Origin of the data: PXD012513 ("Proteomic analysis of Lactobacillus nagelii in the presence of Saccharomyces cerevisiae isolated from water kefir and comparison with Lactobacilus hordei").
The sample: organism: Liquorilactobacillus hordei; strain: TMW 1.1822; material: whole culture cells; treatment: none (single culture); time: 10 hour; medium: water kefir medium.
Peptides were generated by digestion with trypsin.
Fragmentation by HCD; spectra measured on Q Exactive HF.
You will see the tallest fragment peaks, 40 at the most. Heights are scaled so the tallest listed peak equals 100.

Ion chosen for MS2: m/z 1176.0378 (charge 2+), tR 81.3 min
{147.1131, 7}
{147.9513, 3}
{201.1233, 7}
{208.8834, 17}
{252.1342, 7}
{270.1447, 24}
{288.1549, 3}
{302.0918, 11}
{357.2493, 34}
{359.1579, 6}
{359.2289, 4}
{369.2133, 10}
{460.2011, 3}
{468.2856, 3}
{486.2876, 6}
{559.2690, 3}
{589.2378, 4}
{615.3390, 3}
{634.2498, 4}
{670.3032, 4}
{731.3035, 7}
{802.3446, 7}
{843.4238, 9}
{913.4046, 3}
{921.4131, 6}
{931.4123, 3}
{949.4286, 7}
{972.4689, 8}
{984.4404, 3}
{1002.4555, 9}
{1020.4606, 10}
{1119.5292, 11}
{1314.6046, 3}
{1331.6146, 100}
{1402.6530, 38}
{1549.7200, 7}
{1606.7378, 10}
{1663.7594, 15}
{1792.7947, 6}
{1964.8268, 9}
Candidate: VTSVGDEGGFAPDFENNEEPLK (firm)
Modifications: none; Chemical formula: C102H151N25O39; Explained intensity: 83%; Cleavages seen: 16 of 21; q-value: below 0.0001; From protein: Enolase (eno, A0A3S6QN75); Protein positions: 199-220; Taxon: Liquorilactobacillus hordei; Order taken from the database: V1-T2, G5-D6, P12-D13, P20-L21
Interpreted peaks:
- 1331.6146: y11
- 1402.6530: y12
- 357.2493: y3
- 270.1447: b3-H2O
- 1663.7594: y15
- 1119.5292: y9
- 1606.7378: y14
- 369.2133: b4-H2O
- 1020.4606: b11
- 843.4238: y7
- 1002.4555: b11-H2O
- 1964.8268: y18
- 972.4689: y8
- 802.3446: b9
- 1549.7200: y13
- 201.1233: b2
- 147.1131: y1
- 949.4286: b10
- 486.2876: y4
- 1792.7947: y16
- 359.1579: internal SVGD
- 670.3032: b7-H2O
- 559.2690: b6
- 931.4123: b10-H2O
- 1314.6046: y11-NH3
- 615.3390: y5
- 468.2856: y4-H2O
- 288.1549: b3